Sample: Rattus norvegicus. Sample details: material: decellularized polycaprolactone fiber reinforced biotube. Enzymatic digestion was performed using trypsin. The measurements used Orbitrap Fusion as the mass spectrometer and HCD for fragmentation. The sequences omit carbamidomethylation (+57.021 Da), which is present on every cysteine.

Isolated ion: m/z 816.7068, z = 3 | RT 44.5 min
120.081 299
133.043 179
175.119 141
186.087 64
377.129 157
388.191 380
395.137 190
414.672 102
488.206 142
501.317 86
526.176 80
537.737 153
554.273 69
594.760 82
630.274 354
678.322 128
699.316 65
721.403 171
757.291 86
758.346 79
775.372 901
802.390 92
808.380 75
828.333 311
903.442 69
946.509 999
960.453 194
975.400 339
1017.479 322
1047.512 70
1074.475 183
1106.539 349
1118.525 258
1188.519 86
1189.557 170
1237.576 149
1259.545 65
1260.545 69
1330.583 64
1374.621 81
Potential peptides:
1. [Acetyl]-M[Oxidation]NHTSQAFVNAATGGQPPNYER: 99%
Modified residues: acetylation on the N-terminus and oxidation on M1; Calculated mass: 2447.0924 Da; Precursor error: +2.5 ppm; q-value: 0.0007; Neutral mass: 2447.099 Da; Order not shown by the fragments: M1-Q6, P18-E21
Ion assignments:
120.081 299 imm. F
133.043 179 ?
175.119 141 y1
186.087 64 NA internal
377.129 157 ?
388.191 380 y6++
395.137 190 ?
414.672 102 b7++
488.206 142 b8++
501.317 86 ?
526.176 80 ?
537.737 153 b9++
554.273 69 ?
594.760 82 b10++
630.274 354 b11++
678.322 128 y5
699.316 65 ?
721.403 171 ?
757.291 86 b6
758.346 79 y6-NH3
775.372 901 y6
802.390 92 y15-NH3++
808.380 75 ?
828.333 311 b7
903.442 69 y7
946.509 999 ?
960.453 194 y8
975.400 339 b8
1017.479 322 y9
1047.512 70 ?
1074.475 183 b9
1106.539 349 ?
1118.525 258 y10
1188.519 86 b10
1189.557 170 y11
1237.576 149 ?
1259.545 65 b11
1260.545 69 b11 isotope
1330.583 64 b12
1374.621 81 y13
Looks chimeric with: FSCMCPQGYQVVR, 2+, precursor 816.36. Ions: b3 395.137, y4 501.317, b4 526.176, y6 721.403, y8 946.509, y9 1106.539, y10 1237.576